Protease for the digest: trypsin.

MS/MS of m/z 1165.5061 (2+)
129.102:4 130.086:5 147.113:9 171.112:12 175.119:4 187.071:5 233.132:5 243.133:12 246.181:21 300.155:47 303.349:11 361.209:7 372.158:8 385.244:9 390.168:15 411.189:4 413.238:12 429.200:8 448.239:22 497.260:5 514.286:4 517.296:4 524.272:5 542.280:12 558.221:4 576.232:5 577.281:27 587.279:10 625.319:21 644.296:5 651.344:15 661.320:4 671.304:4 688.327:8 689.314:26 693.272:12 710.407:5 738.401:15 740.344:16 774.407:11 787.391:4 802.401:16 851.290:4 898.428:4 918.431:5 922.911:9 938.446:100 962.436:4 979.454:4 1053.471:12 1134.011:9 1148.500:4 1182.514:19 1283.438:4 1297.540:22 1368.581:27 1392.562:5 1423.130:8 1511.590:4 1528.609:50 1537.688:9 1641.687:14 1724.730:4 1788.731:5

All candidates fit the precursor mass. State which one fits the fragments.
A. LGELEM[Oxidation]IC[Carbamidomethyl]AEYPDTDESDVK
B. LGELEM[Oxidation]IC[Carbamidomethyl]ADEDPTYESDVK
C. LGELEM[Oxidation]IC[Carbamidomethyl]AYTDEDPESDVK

Pick B, LGELEM[Oxidation]IC[Carbamidomethyl]ADEDPTYESDVK. Totals of matched b and y ions: 17 for A, 23 for B and 17 for C.

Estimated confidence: 0.99
What each peak is: 129.102 -> y1-H2O, 130.086 -> y1-NH3, 147.113 -> y1, 171.112 -> b2, 187.071 -> internal-GE, 243.133 -> internal-EL, 246.181 -> y2, 300.155 -> b3, 361.209 -> y3, 372.158 -> internal-LEM[Oxidation]-H2O, 385.244 -> a4, 390.168 -> internal-LEM[Oxidation], 413.238 -> b4, 429.200 -> internal-GELE, 448.239 -> y4, 514.286 -> a5, 524.272 -> b5-H2O, 542.280 -> b5, 577.281 -> y5, 625.319 -> b6-CH4SO, 661.320 -> a6, 671.304 -> b6-H2O, 689.314 -> b6, 693.272 -> internal-PTYESD, 738.401 -> b7-CH4SO, 740.344 -> y6, 774.407 -> a7, 802.401 -> b7, 898.428 -> b8-CH4SO, 938.446 -> y8, 962.436 -> b8, 1053.471 -> y9, 1148.500 -> b10, 1182.514 -> y10, 1297.540 -> y11, 1368.581 -> y12, 1392.562 -> b12, 1511.590 -> y13-NH3, 1528.609 -> y13, 1641.687 -> y14, 1724.730 -> y15-CH4SO, 1788.731 -> y15